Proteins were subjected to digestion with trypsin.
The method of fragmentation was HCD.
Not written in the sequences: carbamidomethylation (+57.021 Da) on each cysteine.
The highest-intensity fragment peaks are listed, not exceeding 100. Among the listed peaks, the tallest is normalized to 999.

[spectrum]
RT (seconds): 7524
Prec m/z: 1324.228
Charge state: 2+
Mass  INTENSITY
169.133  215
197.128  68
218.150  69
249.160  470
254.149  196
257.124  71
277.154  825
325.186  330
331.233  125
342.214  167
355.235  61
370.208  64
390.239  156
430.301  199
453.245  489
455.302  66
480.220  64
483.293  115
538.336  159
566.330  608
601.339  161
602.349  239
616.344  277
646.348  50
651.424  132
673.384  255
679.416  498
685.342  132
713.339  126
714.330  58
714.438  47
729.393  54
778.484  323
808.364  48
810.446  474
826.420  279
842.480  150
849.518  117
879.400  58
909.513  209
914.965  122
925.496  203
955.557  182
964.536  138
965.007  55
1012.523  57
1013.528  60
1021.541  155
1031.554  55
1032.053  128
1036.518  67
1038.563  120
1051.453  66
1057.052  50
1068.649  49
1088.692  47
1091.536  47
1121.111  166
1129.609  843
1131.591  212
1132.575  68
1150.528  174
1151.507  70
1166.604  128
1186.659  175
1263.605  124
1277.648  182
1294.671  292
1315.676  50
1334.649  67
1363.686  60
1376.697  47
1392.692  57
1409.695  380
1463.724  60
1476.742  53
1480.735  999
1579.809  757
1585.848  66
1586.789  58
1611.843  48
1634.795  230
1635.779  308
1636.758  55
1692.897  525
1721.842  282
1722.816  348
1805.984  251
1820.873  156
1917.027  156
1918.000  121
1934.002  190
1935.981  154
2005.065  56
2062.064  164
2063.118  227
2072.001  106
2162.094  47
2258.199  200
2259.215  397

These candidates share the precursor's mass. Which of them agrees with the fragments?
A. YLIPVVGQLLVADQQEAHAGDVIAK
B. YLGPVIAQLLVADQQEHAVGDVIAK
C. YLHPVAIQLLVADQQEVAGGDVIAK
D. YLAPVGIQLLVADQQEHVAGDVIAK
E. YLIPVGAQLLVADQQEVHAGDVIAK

YLIPVGAQLLVADQQEVHAGDVIAK, labeled E.

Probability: 0.99
Peak annotations:
int(PV-CO)	169.133
int(PV)	197.128
y2	218.150
a2	249.160
int(PVG)	254.149
int(QQ)	257.124
b2	277.154
int(PVGA)	325.186
y3	331.233
int(QLL)	355.235
int(GAQL)	370.208
b3	390.239
y4	430.301
int(PVGAQ)	453.245
int(PVGAQL)	566.330
y6	602.349
y7	673.384
y8	810.446
b8	842.480
y9	909.513
b9	955.557
y10-NH3	1021.541
y20 2+	1031.554
y20 2+ iso1	1032.053
y10	1038.563
b10	1068.649
y22-NH3 2+	1121.111
y22 2+	1129.609
y11	1166.604
y12-NH3	1277.648
y12	1294.671
y13-NH3	1392.692
y13	1409.695
y14-NH3	1463.724
y14	1480.735
y15	1579.809
y16	1692.897
y17	1805.984
y18-NH3	1917.027
y18	1934.002
y19	2005.065
y20	2062.064
y22	2258.199
y22 iso1	2259.215